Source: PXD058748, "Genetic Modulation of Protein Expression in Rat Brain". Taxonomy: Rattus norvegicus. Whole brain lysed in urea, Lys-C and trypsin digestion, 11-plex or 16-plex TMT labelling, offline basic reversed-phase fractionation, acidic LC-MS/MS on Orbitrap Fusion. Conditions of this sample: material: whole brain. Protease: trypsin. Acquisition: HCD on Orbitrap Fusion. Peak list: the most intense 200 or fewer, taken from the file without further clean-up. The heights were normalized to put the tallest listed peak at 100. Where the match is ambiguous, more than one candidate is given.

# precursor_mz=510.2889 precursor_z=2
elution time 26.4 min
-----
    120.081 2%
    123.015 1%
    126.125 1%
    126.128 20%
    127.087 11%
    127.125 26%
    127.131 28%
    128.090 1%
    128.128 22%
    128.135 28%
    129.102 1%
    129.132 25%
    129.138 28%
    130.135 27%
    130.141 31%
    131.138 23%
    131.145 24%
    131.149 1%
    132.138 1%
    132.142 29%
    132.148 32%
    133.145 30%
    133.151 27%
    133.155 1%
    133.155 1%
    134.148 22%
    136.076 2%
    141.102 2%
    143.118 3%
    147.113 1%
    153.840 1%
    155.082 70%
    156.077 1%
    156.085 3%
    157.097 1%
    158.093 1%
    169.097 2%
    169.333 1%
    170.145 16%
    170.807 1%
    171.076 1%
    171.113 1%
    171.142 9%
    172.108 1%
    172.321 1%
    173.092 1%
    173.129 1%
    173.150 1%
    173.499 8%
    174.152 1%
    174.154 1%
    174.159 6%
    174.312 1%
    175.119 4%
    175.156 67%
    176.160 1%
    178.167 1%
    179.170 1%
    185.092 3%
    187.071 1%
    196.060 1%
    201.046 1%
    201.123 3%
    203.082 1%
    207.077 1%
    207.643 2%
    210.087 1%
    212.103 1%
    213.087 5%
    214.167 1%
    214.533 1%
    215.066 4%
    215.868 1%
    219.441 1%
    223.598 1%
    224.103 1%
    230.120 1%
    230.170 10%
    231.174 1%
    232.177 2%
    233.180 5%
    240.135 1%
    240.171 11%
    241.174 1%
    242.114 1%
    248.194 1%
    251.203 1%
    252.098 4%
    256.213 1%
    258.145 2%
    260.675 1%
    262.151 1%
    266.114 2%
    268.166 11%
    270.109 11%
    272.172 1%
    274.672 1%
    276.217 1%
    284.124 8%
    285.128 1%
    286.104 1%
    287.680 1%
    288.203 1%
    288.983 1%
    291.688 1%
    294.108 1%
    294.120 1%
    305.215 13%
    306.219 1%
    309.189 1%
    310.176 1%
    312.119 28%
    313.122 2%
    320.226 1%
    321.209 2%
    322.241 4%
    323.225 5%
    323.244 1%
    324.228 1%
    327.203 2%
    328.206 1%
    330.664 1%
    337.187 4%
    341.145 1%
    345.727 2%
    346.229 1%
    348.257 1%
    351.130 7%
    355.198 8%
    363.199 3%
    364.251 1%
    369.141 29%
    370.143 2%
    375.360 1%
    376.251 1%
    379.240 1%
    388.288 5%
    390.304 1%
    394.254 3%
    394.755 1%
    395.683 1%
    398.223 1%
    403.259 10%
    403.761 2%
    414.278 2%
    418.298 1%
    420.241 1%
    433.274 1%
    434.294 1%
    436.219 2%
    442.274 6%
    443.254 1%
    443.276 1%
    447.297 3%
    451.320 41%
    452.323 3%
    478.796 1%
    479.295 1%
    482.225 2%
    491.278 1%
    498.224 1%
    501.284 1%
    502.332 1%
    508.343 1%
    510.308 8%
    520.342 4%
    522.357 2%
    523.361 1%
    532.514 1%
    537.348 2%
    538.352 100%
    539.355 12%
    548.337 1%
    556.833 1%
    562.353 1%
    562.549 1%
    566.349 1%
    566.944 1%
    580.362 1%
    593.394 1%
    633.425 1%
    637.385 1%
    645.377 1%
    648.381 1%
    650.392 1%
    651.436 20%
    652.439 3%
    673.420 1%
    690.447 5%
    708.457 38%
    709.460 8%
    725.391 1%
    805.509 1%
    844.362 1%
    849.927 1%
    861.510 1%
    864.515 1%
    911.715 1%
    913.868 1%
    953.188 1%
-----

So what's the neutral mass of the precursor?
Computed: 1018.563 Da. Method: (m/z − 1.00728) × 2.

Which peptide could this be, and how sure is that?
(ac)-GDPGLSK(tmtpro)
How sure: high
Next best: n/a

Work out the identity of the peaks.
126.125 -> tag reporter | 126.128 -> tag reporter | 127.087 -> PG-CO internal | 127.125 -> tag reporter | 127.131 -> tag reporter | 128.090 -> PG-CO internal isotope | 128.128 -> tag reporter | 128.135 -> tag reporter | 129.132 -> tag reporter | 129.138 -> tag reporter | 130.135 -> tag reporter | 130.141 -> tag reporter | 131.138 -> tag reporter | 131.145 -> tag reporter | 131.149 -> tag reporter | 132.138 -> tag reporter | 132.142 -> tag reporter | 132.148 -> tag reporter | 133.145 -> tag reporter | 133.151 -> tag reporter | 133.155 -> tag reporter | 133.155 -> tag reporter | 134.148 -> tag reporter | 143.118 -> GL-CO internal | 155.082 -> PG internal | 156.085 -> PG internal isotope | 171.113 -> GL internal | 173.129 -> LS-CO internal | 185.092 -> DP-CO internal | 187.071 -> a2 | 201.123 -> LS internal | 213.087 -> DP internal | 215.066 -> b2 | 240.135 -> GLS-H2O internal | 258.145 -> GLS internal | 268.166 -> PGL internal | 270.109 -> DPG internal | 284.124 -> a3 | 285.128 -> a3 isotope | 294.108 -> b3-H2O | 305.215 -> tag ion | 306.219 -> tag ion isotope | 312.119 -> b3 | 313.122 -> b3 isotope | 341.145 -> a4 | 345.727 -> y4-H2O 2+ | 346.229 -> y4-H2O 2+ isotope | 351.130 -> b4-H2O | 355.198 -> PGLS internal | 369.141 -> b4 | 370.143 -> b4 isotope | 394.254 -> y5-H2O 2+ | 394.755 -> y5-H2O 2+ isotope | 403.259 -> y5 2+ | 403.761 -> y5 2+ isotope | 434.294 -> y1-NH3 | 451.320 -> y1 | 452.323 -> y1 isotope | 482.225 -> b5 | 501.284 -> precursor-H2O 2+ | 520.342 -> y2-H2O | 538.352 -> y2 | 539.355 -> y2 isotope | 633.425 -> y3-H2O | 651.436 -> y3 | 652.439 -> y3 isotope | 690.447 -> y4-H2O | 708.457 -> y4 | 709.460 -> y4 isotope | 805.509 -> y5